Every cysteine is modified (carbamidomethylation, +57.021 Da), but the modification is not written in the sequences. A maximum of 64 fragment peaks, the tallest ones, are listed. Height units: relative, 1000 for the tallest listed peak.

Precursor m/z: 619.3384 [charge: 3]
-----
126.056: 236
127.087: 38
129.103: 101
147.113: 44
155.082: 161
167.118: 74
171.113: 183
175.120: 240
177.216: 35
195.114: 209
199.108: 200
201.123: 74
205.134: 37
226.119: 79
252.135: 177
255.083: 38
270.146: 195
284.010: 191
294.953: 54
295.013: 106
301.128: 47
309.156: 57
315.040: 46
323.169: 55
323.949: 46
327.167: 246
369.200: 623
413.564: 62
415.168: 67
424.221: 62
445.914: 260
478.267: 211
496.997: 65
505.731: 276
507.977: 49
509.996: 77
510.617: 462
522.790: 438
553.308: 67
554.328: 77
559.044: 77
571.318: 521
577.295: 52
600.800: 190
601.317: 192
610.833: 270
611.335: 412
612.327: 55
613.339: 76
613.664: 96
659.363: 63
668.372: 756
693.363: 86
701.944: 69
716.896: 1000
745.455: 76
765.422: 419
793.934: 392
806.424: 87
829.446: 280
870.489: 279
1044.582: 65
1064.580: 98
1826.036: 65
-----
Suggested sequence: TPAGPPPPPPPPLRN(deam)GHR
Posterior probability: 0.99
Formula: C84H130N26O22; Monoisotopic mass: 1854.9853 Da; Precursor error: +4.3 ppm; Intensity explained: 62%; Protein: WAS/WASL-interacting protein family member 2 (WIPF2, Q8TF74); Protein's organism: Homo sapiens; Observed mass: 1854.993 Da
Identified fragments:
- 127.087: int GP-CO
- 155.082: int GP
- 167.118: int PP-CO
- 171.113: a2
- 175.120: y1
- 195.114: int PP
- 199.108: b2
- 226.119: int PAG
- 252.135: b3-H2O
- 270.146: b3
- 309.156: b4-H2O
- 327.167: b4
- 369.200: y3
- 424.221: b5
- 522.790: y9²⁺
- 553.308: y16³⁺
- 571.318: y10²⁺
- 611.335: y11-NH3²⁺
- 613.339: p-H2O³⁺
- 613.664: p-NH3³⁺
- 668.372: y12²⁺
- 716.896: y13²⁺
- 765.422: y14²⁺
- 793.934: y15²⁺
- 829.446: y16²⁺
- 1044.582: y9

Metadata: Organism: Homo sapiens. Proteins were digested with trypsin. Fragmented by HCD.